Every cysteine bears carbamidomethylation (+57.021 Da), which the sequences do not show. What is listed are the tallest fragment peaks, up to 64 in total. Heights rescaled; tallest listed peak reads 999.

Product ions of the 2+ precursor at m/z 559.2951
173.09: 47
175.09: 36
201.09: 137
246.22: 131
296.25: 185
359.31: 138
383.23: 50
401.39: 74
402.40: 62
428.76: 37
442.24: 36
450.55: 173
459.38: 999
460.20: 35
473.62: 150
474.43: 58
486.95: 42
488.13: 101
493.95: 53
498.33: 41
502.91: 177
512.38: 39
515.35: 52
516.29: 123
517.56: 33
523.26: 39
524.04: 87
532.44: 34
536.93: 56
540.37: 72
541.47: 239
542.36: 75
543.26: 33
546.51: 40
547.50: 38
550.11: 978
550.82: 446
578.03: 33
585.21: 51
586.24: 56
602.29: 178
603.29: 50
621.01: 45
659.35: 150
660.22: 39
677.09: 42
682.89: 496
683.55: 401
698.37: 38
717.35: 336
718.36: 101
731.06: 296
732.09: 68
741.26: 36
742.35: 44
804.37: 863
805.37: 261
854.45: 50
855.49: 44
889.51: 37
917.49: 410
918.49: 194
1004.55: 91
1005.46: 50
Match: LSLSDNEIAR
Est. probability: 0.99
Modifications: none
Molecular formula: C46H80N14O18
Matched intensity: 61%
Protein's organism: Magallana gigas
Annotation:
173.09: 47 (a2)
175.09: 36 (y1)
201.09: 137 (b2)
246.22: 131 (y2)
296.25: 185 (b3-H2O)
359.31: 138 (y3 or y6^2)
383.23: 50 (b4-H2O)
401.39: 74 (b4)
402.40: 62 (?)
428.76: 37 (?)
442.24: 36 (?)
450.55: 173 (?)
459.38: 999 (y8^2)
460.20: 35 (?)
473.62: 150 (?)
474.43: 58 (?)
486.95: 42 (?)
488.13: 101 (?)
493.95: 53 (?)
498.33: 41 (b5-H2O)
502.91: 177 (y9^2)
512.38: 39 (?)
515.35: 52 (?)
516.29: 123 (b5)
517.56: 33 (?)
523.26: 39 (?)
524.04: 87 (?)
532.44: 34 (?)
536.93: 56 (?)
540.37: 72 (?)
541.47: 239 (?)
542.36: 75 (?)
543.26: 33 (?)
546.51: 40 (?)
547.50: 38 (?)
550.11: 978 (p-H2O^2)
550.82: 446 (?)
578.03: 33 (?)
585.21: 51 (y5-NH3)
586.24: 56 (?)
602.29: 178 (y5)
603.29: 50 (y5+i)
621.01: 45 (?)
659.35: 150 (?)
660.22: 39 (?)
677.09: 42 (?)
682.89: 496 (?)
683.55: 401 (?)
698.37: 38 (?)
717.35: 336 (y6)
718.36: 101 (y6+i)
731.06: 296 (?)
732.09: 68 (?)
741.26: 36 (b7-H2O)
742.35: 44 (b7-NH3)
804.37: 863 (y7)
805.37: 261 (y7+i)
854.45: 50 (b8-H2O)
855.49: 44 (?)
889.51: 37 (?)
917.49: 410 (y8)
918.49: 194 (y8+i)
1004.55: 91 (y9)
1005.46: 50 (y9+i)

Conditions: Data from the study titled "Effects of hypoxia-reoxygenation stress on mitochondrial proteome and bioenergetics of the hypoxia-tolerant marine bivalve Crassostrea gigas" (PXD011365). Organism of origin: Magallana gigas. Recorded for this sample: material: gill mitochondria; extract: phosphoprotein-enriched mitochondrial proteins. Digestion was done with trypsin. Expect fragment mass errors of up to 0.5 m/z.